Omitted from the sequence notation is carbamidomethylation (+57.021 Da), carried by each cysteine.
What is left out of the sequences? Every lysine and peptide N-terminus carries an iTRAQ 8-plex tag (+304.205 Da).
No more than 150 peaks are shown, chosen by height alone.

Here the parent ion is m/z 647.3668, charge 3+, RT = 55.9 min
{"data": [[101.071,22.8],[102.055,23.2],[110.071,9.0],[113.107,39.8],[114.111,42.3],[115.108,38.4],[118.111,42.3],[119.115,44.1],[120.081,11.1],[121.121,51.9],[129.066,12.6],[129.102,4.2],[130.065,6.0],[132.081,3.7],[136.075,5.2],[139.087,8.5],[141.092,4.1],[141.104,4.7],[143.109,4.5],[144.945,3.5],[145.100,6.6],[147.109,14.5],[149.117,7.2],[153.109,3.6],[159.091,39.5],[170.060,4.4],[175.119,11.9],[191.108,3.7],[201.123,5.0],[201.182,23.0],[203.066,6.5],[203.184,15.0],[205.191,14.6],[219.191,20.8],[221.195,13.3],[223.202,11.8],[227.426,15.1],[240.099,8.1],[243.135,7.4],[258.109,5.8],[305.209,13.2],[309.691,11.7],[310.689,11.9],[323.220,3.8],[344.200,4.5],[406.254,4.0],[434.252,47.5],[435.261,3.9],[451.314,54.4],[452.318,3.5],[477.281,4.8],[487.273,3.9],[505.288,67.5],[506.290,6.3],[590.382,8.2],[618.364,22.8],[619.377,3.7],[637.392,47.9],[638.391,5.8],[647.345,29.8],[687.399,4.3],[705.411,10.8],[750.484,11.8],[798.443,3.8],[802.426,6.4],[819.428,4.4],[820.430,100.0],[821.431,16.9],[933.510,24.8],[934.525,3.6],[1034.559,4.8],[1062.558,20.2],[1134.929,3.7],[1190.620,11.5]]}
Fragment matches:
451.314	y1
637.392	y2
750.484	y3
434.252	b1
505.288	b2
618.364	b3
705.411	b4
820.430	b5
933.510	b6
1062.558	b7
1190.620	b8
310.689	y2-NH3^2
487.273	b2-H2O
687.399	b4-H2O
802.426	b5-H2O
406.254	a1
590.382	a3
1034.559	a7
201.123	internal-IS
203.066	internal-SD
101.071	imm. Q
102.055	imm. E
159.091	imm. W
305.209	tag ion
113.107	reporter ion
114.111	reporter ion
115.108	reporter ion
118.111	reporter ion
119.115	reporter ion
121.121	reporter ion
452.318	y1 13C
506.290	b2 13C
638.391	y2 13C
821.431	b5 13C
Suggested sequence: EAISDLEQLWK
Estimated confidence: almost certain
Chemical formula: C74[13C]14H142N20[15N]2O26
Theoretical neutral mass: 1939.0876 Da
Intensity explained: 72%
Order not fixed by the main ion series: none

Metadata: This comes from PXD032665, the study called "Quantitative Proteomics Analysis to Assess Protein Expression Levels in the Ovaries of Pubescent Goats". The sample originates from Capra hircus. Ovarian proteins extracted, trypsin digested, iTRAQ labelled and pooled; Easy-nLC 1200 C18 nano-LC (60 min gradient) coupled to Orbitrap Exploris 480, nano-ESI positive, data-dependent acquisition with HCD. The digesting enzyme was trypsin.